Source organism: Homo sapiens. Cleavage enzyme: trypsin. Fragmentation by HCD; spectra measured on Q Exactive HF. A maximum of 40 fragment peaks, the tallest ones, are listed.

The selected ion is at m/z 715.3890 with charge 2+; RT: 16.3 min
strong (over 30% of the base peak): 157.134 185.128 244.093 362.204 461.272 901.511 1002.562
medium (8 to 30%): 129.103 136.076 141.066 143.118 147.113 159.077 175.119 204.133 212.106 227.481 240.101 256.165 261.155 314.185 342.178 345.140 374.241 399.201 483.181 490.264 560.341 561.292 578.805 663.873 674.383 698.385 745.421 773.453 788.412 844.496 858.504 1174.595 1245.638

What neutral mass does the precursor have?
Using (m/z − 1.00728) × 2, the mass is 1428.763 Da.

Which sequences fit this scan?
AIAD[+57.0215]TGANVVVTGGK
Reliability: good, 90%

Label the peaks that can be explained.
129.103 (y1-H2O) | 141.066 (internal-TG-H2O) | 147.113 (y1) | 157.134 (a2) | 159.077 (internal-TG) | 185.128 (b2) | 204.133 (y2) | 244.093 (internal-AD[+57.0215]) | 256.165 (b3) | 261.155 (y3) | 342.178 (internal-GANV) | 345.140 (internal-AD[+57.0215]T) | 362.204 (y4) | 461.272 (y5) | 560.341 (y6) | 578.805 (y12-H2O++) | 773.453 (y8) | 844.496 (y9) | 901.511 (y10) | 1002.562 (y11) | 1174.595 (y12) | 1245.638 (y13)

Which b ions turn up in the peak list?
b2 and b3.

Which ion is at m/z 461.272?
m/z 461.272: y5, the last 5 residues (VTGGK), charge 1+.

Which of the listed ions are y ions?
y1, y2, y3, y4, y5, y6, y8, y9, y10, y11, y12 and y13.